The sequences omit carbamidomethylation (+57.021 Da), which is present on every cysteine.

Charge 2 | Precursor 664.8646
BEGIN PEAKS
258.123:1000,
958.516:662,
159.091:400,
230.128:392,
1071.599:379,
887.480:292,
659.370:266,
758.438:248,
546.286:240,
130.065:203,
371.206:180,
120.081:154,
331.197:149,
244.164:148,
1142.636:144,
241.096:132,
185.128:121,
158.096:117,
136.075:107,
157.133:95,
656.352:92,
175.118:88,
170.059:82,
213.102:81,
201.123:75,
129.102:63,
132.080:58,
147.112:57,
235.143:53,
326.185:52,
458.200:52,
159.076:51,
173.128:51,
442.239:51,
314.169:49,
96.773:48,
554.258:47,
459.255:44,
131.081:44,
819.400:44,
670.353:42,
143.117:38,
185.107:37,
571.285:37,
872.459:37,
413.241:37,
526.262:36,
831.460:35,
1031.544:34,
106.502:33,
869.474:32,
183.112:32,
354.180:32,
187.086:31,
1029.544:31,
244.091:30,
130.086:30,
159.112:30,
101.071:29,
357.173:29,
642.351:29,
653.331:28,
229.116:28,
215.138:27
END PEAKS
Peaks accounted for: 147.112: y1+ +K, 244.164: y2+ +P, 331.197: y3+ +S, 459.255: y4+ +Q, 546.286: y5+ +S, 659.370: y6+ +L, 758.438: y7+ +V, 887.480: y8+ +E, 958.516: y9+ +A, 1071.599: y10+ +I, 1142.636: y11+ +A, 258.123: b2+ +WA, 371.206: b3+ +I, 442.239: b4+ +A, 571.285: b5+ +E, 670.353: b6+ +V, 129.102: y1-H2O+, 130.086: y1-NH3+, 314.169: y3-NH3+, 869.474: y8-H2O+, 230.128: a2+, 656.352: precursor-NH3++, 157.133: AI-CO internal, 173.128: LS-CO internal, 183.112: LS-H2O internal, 185.128: AI internal, 201.123: LS internal, 229.116: EV internal, 101.071: Q immonium, 159.091: W immonium
Proposed peptide: WAIAEVLSQSPK
Assignment confidence: very strong, 99%
Could also be: -
Elemental formula: C61H97N15O18 | Theoretical neutral mass: 1327.7136 Da | Precursor mass error: +0.8 ppm | Share of listed intensity explained: 73% | Backbone bonds with an ion: 11 of 11 | Observed mass: 1327.715 Da | Stretches of unproven order: none

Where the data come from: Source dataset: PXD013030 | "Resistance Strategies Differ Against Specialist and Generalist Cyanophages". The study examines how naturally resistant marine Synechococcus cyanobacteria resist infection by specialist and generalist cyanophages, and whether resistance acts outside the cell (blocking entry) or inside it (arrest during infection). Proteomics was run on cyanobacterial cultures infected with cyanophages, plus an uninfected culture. Proteins were digested with trypsin. MS/MS on Q Exactive, fragmentation by HCD.